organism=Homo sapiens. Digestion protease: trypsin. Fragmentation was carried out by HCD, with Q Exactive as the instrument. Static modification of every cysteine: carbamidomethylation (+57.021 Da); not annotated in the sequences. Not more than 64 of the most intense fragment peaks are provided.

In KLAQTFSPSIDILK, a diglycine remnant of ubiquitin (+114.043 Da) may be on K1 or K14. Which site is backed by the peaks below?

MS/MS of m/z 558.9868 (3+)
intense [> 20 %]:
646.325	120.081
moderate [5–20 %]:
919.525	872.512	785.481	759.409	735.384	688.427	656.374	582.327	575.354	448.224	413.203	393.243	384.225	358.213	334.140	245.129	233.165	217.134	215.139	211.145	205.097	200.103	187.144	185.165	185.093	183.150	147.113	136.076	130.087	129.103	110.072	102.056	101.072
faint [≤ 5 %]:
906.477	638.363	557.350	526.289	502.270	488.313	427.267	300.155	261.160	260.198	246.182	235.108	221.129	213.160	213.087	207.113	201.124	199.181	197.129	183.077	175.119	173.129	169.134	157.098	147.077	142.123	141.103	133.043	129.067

The observation of y1 at 147.113, y7^2 at 393.243 and y7 at 785.481 is consistent with K1 and inconsistent with K14. The position is K1, as in K[+114.0429]LAQTFSPSIDILK.

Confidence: secure
Interpreted peaks: 101.072 [Q immonium], 120.081 [F immonium], 129.103 [y1-H2O], 130.087 [y1-NH3], 147.113 [y1], 187.144 [y3^2], 260.198 [y2], 393.243 [y7^2], 413.203 [PSID internal], 427.267 [b3], 448.224 [AQTF internal], 488.313 [y4], 526.289 [PSIDI internal], 638.363 [b5-H2O], 656.374 [b5], 688.427 [y6], 785.481 [y7], 872.512 [y8]